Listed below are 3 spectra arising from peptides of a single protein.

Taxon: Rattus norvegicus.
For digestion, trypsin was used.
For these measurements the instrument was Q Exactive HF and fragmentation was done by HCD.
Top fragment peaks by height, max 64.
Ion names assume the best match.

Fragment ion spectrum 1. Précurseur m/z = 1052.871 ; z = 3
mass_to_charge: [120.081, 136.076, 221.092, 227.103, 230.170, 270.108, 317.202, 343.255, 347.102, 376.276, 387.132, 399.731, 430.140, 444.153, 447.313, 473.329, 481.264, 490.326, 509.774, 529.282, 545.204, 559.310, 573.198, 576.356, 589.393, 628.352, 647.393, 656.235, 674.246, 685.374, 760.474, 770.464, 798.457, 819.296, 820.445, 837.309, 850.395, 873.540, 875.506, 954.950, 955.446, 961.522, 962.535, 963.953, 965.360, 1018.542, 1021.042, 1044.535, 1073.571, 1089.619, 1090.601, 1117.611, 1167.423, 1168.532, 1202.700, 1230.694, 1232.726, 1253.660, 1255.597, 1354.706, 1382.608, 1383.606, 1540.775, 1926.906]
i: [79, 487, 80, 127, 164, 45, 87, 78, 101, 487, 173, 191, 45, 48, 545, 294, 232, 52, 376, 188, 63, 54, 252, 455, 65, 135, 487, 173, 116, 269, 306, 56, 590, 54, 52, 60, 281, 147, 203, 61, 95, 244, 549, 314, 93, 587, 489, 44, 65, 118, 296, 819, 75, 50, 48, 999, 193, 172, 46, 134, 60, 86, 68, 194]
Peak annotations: 376.276: y1 +K[TMT6plex]; 447.313: y2 +A; 576.356: y3 +E; 647.393: y4 +A; 760.474: y5 +L; 875.506: y6 +D; 962.535: y7 +S; 1090.601: y8 +Q; 1253.660: y9 +Y; 1354.706: y10 +T; 1540.775: y12 +GE; 1926.906: y15 +PEC[Carbamidomethyl]; 963.953: y15^2+; 317.202: b1 +[TMT6plex]-S; 529.282: b3 +PD; 628.352: b4 +V; 685.374: b5 +G; 798.457: b6 +L; 961.522: b7 +Y; 1018.542: b8 +G; 1117.611: b9 +V; 1230.694: b10 +I; 1073.571: y8-NH3; 954.950: y15-H2O^2+; 955.446: y15-NH3^2+; 770.464: a6; 1089.619: a9; 1202.700: a10; 221.092: int. YG; 227.103: int. PE; 347.102: int. EC[Carbamidomethyl]G; 387.132: int. PEC[Carbamidomethyl]; 444.153: int. PEC[Carbamidomethyl]G; 573.198: int. PEC[Carbamidomethyl]GE; 674.246: int. PEC[Carbamidomethyl]GET; 136.076: imm. Y; 230.170: whole tag
Proposed peptide: [TMT6plex]-SPDVGLYGVIPEC[Carbamidomethyl]GETYQSDLAEAK[TMT6plex]
Chance of being right: 99%

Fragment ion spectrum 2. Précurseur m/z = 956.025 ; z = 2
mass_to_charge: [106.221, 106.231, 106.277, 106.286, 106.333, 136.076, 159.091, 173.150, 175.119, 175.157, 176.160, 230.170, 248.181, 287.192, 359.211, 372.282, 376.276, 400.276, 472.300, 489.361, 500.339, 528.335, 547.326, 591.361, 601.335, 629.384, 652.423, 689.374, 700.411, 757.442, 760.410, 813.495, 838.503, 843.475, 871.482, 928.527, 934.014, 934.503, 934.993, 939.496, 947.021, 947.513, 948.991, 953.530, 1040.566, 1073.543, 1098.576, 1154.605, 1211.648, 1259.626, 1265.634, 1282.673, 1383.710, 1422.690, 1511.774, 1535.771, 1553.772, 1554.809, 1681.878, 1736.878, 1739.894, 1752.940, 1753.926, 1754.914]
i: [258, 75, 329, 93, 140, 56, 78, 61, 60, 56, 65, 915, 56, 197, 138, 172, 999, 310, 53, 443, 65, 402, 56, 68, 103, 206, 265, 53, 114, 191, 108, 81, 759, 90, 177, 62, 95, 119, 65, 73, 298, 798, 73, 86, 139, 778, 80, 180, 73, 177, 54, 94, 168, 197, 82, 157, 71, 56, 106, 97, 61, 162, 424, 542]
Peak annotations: 376.276: y1 +K[TMT6plex]; 489.361: y2 +L; 652.423: y3 +Y; 838.503: y4 +W; 953.530: y5 +D; 1040.566: y6 +S; 1154.605: y7 +N; 1282.673: y8 +Q; 1383.710: y9 +T; 1511.774: y10 +Q; 287.192: b1 +[TMT6plex]-G; 400.276: b2 +L; 528.335: b3 +Q; 629.384: b4 +T; 757.442: b5 +Q; 871.482: b6 +N; 1073.543: b8 +SD; 1259.626: b9 +W; 1422.690: b10 +Y; 1535.771: b11 +L; 1265.634: y8-NH3; 372.282: a2; 500.339: a3; 947.021: prec-H2O^2+; 947.513: prec-NH3^2+; 136.076: imm. Y; 159.091: imm. W; 230.170: whole tag
Proposed peptide: [TMT6plex]-GLQTQNSDWYLK[TMT6plex]
Chance of being right: 99%

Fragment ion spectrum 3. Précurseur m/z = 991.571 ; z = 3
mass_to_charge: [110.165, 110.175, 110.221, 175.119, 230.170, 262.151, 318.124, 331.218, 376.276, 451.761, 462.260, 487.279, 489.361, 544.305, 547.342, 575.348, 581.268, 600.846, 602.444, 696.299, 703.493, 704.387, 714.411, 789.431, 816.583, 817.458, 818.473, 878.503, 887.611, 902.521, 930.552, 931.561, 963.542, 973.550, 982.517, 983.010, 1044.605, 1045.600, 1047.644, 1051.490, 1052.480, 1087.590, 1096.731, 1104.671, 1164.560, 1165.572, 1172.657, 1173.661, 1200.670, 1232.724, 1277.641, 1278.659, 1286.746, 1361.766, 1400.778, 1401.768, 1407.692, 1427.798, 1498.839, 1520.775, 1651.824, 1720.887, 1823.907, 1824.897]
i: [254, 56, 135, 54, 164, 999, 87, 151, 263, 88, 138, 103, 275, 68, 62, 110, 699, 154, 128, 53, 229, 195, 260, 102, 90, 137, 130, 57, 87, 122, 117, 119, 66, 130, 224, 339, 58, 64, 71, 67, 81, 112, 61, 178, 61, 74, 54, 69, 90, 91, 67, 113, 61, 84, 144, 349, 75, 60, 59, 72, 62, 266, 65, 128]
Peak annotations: 376.276: y1 +K[TMT6plex]; 489.361: y2 +L; 602.444: y3 +L; 703.493: y4 +T; 816.583: y5 +L; 887.611: y6 +A; 1047.644: y7 +C[Carbamidomethyl]; 1104.671: y8 +G; 1232.724: y9 +Q; 1361.766: y10 +E; 789.431: b6; 902.521: b7 +L; 973.550: b8 +A; 1087.590: b9 +N; 1200.670: b10 +I; 1427.798: b12 +NL; 1498.839: b13 +A; 878.503: y14-NH3^2+; 230.170: whole tag
Proposed peptide: [TMT6plex]-VNTSSALANINLALEQGC[Carbamidomethyl]ALTLLK[TMT6plex]
Chance of being right: 99%

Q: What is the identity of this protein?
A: IQ motif containing GTPase activating protein 1 (Iqgap1, A0A8I6AJK7).